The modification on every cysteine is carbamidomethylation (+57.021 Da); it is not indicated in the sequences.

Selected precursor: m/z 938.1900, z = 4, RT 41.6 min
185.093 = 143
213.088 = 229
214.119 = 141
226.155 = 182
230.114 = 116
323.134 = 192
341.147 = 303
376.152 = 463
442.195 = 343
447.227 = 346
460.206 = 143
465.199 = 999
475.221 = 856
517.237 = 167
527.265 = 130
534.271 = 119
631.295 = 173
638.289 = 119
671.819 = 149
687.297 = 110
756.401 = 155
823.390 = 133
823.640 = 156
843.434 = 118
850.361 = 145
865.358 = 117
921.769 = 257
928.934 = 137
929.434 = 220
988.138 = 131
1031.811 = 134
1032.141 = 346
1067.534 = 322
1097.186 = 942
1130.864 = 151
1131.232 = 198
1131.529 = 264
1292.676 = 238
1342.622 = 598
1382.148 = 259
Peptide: ETQTPVMAQPKEDEEEDDDVVAPKPPIEPEEEK with an M+1 precursor
Probability: 90%
Mods: none
Chemical formula: C159H250N38O64S
Monoisotopic mass: 3747.7197 Da
Bonds covered: 8 of 32
Source protein: Cytoplasmic dynein 1 intermediate chain 2 (DYNC1I2, Q13409)
Protein positions: 159-191
Stretches of unproven order: E1-Q3, P5-V6, A8-Q9, P10-A22, P23-K24, P25-E28, P29-K33
Ions assigned: b2-H2O (213.088), b3-H2O (341.147), b4-H2O (442.195), b4 (460.206), internal PVMAQ (527.265), y9^2 (534.271), y5 (631.295), y24^3 (921.769), y26^3 (988.138), y27^3 (1031.811), y27^3 iso1 (1032.141), y9 (1067.534), y29^3 (1097.186), y30^3 (1130.864), y11 (1292.676), y24^2 (1382.148)

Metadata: Sample: Homo sapiens. The digestion used trypsin. The data were collected using HCD fragmentation.